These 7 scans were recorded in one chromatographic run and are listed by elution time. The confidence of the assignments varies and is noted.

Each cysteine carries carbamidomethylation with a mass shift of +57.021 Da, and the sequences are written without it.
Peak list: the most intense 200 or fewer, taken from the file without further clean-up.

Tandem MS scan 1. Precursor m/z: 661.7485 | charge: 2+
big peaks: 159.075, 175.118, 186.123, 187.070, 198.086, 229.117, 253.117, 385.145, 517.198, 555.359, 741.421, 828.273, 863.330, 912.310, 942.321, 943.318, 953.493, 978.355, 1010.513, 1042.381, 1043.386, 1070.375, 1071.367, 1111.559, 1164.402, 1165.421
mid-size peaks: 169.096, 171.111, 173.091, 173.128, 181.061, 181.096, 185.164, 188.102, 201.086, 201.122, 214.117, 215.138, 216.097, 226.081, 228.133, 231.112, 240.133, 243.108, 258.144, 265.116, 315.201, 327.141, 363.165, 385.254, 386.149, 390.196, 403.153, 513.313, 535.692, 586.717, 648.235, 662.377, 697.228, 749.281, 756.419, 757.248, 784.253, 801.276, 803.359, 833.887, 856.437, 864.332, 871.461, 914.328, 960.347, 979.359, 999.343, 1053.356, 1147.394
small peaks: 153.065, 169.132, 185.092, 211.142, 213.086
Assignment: unidentified

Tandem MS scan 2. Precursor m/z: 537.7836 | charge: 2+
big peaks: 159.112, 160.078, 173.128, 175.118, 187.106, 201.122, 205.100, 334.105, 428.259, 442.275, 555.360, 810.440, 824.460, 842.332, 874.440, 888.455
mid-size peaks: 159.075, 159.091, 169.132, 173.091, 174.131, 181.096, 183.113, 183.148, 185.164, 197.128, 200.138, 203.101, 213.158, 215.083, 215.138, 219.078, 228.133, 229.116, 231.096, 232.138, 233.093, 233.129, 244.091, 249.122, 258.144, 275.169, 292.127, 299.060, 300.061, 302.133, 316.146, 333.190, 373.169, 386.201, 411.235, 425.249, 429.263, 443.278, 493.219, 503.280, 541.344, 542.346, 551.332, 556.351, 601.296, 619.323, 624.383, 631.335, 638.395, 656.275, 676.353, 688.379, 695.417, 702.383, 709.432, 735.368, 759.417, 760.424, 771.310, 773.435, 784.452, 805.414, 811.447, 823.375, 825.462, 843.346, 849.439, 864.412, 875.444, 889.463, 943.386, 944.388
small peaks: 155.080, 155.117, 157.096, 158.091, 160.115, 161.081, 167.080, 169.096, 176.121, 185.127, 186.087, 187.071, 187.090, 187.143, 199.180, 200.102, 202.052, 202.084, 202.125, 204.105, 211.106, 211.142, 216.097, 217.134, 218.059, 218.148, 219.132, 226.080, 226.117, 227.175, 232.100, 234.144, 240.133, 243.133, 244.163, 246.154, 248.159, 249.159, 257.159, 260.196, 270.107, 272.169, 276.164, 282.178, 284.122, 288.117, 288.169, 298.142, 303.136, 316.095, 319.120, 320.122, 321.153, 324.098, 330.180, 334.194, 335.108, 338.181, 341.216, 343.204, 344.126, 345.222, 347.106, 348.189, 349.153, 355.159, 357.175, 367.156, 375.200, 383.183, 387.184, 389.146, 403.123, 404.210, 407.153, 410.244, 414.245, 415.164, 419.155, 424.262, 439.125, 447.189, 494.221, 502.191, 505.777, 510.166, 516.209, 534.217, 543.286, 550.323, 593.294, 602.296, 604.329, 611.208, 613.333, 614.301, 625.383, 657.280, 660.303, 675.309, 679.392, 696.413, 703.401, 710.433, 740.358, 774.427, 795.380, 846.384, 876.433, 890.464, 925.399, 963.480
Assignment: no confident match

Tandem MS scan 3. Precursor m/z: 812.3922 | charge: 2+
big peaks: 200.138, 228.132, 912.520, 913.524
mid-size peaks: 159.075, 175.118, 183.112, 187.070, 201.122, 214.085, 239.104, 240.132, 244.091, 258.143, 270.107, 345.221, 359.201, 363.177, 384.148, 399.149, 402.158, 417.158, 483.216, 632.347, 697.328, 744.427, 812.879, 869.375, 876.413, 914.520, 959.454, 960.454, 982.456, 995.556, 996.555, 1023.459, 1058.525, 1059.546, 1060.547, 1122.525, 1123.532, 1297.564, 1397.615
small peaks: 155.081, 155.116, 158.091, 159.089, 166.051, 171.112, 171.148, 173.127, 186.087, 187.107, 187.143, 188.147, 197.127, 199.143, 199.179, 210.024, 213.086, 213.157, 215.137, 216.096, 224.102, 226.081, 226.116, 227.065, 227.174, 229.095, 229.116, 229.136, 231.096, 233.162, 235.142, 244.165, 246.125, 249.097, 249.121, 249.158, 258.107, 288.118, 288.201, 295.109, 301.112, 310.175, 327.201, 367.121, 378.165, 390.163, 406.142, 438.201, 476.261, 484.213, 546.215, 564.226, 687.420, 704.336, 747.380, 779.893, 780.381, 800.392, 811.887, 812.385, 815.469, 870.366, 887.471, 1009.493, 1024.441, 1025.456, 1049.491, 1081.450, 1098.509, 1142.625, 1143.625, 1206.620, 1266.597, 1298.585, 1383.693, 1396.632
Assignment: DATEFM(+15.99)PAGGTAIGIR selected as M+1 (prob. 99%)
Intensity explained: 43%
Peak annotations: 175.118 (y1), 288.201 (y2), 345.221 (y3), 744.427 (y8), 815.469 (y9), 912.520 (y10), 1059.546 (y11), 1206.620 (y12), 187.070 (b2), 288.118 (b3), 417.158 (b4), 564.226 (b5), 158.091 (y1-NH3), 995.556 (y11-CH4SO), 1142.625 (y12-CH4SO), 270.107 (b3-H2O), 399.149 (b4-H2O), 546.215 (b5-H2O), 159.075 (a2), 779.893 (precursor-CH4SO++), 811.887 (precursor++), 186.087 (int. AGG), 216.096 (int. GGT), 226.116 (int. PAG), 378.165 (int. TEF), 812.385 (precursor++ iso1), 913.524 (y10 iso1), 914.520 (y10 iso2), 996.555 (y11-CH4SO iso1), 1060.547 (y11 iso1), 1143.625 (y12-CH4SO iso1)

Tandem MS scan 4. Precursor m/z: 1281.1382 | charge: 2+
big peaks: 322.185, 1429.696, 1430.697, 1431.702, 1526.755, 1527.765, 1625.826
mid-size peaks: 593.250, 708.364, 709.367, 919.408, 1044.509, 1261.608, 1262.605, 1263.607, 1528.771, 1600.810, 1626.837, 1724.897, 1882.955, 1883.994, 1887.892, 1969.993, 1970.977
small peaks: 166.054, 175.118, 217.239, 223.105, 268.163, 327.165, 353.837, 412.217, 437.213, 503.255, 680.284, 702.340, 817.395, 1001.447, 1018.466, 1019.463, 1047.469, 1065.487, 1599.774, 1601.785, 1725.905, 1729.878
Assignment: GTTPGIFSAEGLPAPVNQDGITDFR selected as M+1 (prob. 90%)
Intensity explained: 40%
Peak annotations: 175.118 (y1), 322.185 (y2), 437.213 (y3), 708.364 (y6), 1065.487 (y9), 1261.608 (y11), 1429.696 (y13), 1047.469 (y9-H2O), 268.163 (int. PGI), 709.367 (y6 iso1), 1262.605 (y11 iso1), 1263.607 (y11 iso2), 1430.697 (y13 iso1), 1431.702 (y13 iso2)

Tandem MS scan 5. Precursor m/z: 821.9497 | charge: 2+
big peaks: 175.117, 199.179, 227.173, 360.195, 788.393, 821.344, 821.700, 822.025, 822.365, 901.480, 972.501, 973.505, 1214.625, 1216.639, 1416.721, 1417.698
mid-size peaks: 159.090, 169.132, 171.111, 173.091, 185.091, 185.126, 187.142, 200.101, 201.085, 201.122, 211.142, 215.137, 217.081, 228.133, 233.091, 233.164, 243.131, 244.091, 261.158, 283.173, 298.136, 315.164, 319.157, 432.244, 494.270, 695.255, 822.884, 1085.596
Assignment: VAGSLEIALAALNEDR selected as M+1 (prob. 99%)
Intensity explained: 29%
Peak annotations: 175.117 (y1), 788.393 (y7), 901.480 (y8), 972.501 (y9), 1085.596 (y10), 1214.625 (y11), 171.111 (b2), 228.133 (b3), 315.164 (b4), 973.505 (y9 iso1)

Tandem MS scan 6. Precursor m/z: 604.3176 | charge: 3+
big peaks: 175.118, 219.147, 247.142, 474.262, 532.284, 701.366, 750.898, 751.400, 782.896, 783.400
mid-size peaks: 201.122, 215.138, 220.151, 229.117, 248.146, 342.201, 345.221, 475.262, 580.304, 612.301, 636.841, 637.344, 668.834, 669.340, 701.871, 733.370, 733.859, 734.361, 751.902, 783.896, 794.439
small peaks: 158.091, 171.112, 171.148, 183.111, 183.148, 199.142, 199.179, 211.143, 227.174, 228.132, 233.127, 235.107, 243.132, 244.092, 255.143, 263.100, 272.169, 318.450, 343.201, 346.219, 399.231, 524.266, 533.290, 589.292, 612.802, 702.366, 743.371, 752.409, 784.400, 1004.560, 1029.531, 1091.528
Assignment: FVVELIAPIAM(+15.99)DEGLR and a sodium ion in place of a proton (+21.982 Da), position not fixed by the fragments (prob. 90%)
Peak annotations: 175.118 (y1), 345.221 (y3), 474.262 (y4), 589.292 (y5), 733.370 (y13++), 782.896 (y14++), 247.142 (b2), 794.439 (b7), 1004.560 (b9), 158.091 (y1-NH3), 701.366 (y13-CH4SO++), 750.898 (y14-CH4SO++), 219.147 (a2), 171.112 (int. GL), 171.148 (int. VV-CO), 183.148 (int. PI-CO), 199.142 (int. VV), 199.179 (int. LI-CO), 211.143 (int. PI), 227.174 (int. LI), 220.151 (a2 iso1), 248.146 (b2 iso1), 475.262 (y4 iso1), 701.871 (y13-CH4SO++ iso1), 702.366 (y13-CH4SO++ iso2), 751.400 (y14-CH4SO++ iso1), 751.902 (y14-CH4SO++ iso2), 752.409 (y14-CH4SO++ iso3), 783.400 (y14++ iso1), 783.896 (y14++ iso2), 784.400 (y14++ iso3)

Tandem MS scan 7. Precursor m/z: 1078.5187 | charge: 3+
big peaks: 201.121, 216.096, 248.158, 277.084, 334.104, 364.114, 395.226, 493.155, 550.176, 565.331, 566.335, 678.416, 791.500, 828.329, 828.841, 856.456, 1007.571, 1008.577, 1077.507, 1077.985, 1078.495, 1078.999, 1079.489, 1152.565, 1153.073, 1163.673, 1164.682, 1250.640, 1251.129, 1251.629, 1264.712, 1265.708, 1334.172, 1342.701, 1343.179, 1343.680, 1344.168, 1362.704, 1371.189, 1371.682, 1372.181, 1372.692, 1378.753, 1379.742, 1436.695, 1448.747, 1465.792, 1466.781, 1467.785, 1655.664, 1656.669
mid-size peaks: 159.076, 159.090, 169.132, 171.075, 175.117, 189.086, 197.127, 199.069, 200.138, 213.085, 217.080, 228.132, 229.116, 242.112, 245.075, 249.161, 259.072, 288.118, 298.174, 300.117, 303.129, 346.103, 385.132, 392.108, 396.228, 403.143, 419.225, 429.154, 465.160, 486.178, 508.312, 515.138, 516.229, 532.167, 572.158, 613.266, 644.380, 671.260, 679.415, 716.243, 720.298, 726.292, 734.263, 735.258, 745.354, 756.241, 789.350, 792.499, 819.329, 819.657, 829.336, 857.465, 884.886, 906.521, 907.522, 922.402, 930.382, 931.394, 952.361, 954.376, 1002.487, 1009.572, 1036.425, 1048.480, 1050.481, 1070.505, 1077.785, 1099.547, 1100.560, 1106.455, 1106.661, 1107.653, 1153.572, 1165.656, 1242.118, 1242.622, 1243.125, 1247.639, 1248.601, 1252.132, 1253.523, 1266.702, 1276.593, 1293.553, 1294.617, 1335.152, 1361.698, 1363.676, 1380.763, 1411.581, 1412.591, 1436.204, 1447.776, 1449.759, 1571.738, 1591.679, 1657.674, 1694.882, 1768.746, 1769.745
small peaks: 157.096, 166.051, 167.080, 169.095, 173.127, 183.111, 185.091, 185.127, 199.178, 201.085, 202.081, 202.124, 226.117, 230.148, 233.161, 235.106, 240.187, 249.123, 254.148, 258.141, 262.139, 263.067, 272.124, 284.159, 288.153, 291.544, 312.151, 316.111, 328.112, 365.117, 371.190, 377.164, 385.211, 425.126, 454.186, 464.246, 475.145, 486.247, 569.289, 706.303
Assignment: no reliable match

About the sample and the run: Enzyme: trypsin. The mass spectrometer used for acquisition was Q Exactive.